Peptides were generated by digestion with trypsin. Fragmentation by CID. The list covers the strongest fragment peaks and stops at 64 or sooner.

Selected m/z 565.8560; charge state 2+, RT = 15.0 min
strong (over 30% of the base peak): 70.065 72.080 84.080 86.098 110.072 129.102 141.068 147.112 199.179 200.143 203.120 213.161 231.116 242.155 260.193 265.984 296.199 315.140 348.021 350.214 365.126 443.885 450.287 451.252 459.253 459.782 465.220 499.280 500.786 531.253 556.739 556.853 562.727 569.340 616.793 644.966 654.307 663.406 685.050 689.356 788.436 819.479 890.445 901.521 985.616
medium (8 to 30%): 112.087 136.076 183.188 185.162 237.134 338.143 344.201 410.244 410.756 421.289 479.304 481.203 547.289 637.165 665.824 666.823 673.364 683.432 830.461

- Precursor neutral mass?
  Neutral mass = 2 × (m/z − 1.00728) = 1129.697 Da.

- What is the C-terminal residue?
  Residue: lysine (K).

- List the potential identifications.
  LVVHLTHALK
P(correct): 0.99

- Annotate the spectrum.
  72.080 [immonium V]; 84.080 [immonium K-NH3]; 86.098 [immonium L/I]; 110.072 [immonium H]; 129.102 [y1-H2O]; 147.112 [y1]; 185.162 [a2]; 213.161 [b2]; 260.193 [y2]; 410.244 [y7^2+]; 459.782 [y8^2+]; 556.853 [parent-H2O^2+]; 569.340 [y5]; 663.406 [b6]; 819.479 [y7]; 901.521 [y8-NH3]

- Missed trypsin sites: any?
  No missed sites.

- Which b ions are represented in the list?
  b2 and b6.

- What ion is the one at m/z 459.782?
  The ion y8^2+ gives the peak at m/z 459.782; it corresponds to the last 8 residues (VHLTHALK), charge 2+.

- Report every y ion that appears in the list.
  y1, y2, y5, y7 and y8.